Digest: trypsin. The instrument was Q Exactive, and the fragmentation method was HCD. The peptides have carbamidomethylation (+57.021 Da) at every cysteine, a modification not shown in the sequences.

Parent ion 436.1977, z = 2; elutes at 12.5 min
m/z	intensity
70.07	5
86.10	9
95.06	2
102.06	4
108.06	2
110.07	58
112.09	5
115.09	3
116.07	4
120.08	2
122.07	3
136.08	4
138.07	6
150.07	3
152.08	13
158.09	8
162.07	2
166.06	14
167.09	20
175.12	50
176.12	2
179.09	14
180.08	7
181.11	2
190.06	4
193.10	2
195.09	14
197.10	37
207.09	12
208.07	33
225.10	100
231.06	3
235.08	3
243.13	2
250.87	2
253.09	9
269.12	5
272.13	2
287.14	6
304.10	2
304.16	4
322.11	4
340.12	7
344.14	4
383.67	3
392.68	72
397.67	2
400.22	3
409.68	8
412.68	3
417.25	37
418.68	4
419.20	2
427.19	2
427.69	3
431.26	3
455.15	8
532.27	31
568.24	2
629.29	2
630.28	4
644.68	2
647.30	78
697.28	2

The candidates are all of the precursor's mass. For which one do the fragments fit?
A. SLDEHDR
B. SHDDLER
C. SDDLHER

Chosen: B (SHDDLER).

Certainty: 99%
Peak assignments: 225.10: b2, 647.30: y5, 392.68: y6++, 110.07: H immonium, 175.12: y1, 417.25: y3, 197.10: a2, 532.27: y4, 207.09: b2-H2O, 253.09: internal HD, 86.10: L/I immonium, 158.09: y1-NH3, 455.15: b4, 340.12: b3, 287.14: y2-NH3, 112.09: R-NH3 immonium, 304.16: y2, 344.14: internal DDL, 630.28: y5-NH3, 322.11: b3-H2O, 102.06: E immonium, 400.22: y3-NH3, 383.67: y6-H2O++, 427.69: precursor-H2O++ 13C, 231.06: internal DD, 427.19: precursor-H2O++, 697.28: b6, 568.24: b5, 243.13: internal LE, 629.29: y5-H2O, 176.12: y1 13C